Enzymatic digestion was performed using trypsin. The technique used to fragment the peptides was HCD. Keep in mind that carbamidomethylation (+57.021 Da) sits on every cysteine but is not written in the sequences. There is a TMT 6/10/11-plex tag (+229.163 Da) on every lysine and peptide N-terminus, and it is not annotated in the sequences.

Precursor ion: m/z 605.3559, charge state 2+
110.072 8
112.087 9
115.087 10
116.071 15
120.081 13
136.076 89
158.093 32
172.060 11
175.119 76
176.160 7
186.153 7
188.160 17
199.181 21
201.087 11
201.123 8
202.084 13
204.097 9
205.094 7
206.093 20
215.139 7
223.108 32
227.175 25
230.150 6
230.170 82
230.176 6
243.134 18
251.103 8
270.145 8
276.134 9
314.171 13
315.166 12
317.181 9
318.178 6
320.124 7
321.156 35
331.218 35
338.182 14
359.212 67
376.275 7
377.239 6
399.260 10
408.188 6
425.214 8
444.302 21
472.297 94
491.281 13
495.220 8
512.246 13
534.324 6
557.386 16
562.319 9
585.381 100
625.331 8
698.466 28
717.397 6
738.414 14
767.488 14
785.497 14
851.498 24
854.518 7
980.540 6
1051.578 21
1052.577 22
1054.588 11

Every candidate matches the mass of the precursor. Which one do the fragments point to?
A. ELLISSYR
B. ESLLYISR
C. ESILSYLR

The peptide is ELLISSYR (A). Number of matched b and y ions: 12 for A, 3 for B and 3 for C.

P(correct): 99%
What each peak is: {"585.381": "b3+", "472.297": "b2+", "136.076": "imm. Y", "230.170": "tag ion", "175.119": "y1+", "359.212": "b1+", "331.218": "a1+", "321.156": "y2-NH3+", "223.108": "int(SY-CO)", "158.093": "y1-NH3+", "698.466": "b4+", "227.175": "int(LL)", "851.498": "y7+", "199.181": "int(LL-CO)", "444.302": "a2+", "557.386": "a3+", "785.497": "b5+", "767.488": "b5-H2O+", "738.414": "y6+", "338.182": "y2+", "512.246": "y4+", "112.087": "imm. R-NH3", "495.220": "y4-NH3+", "625.331": "y5+", "425.214": "y3+", "201.123": "int(IS)", "251.103": "int(SY)", "854.518": "b6-H2O+", "408.188": "y3-NH3+"}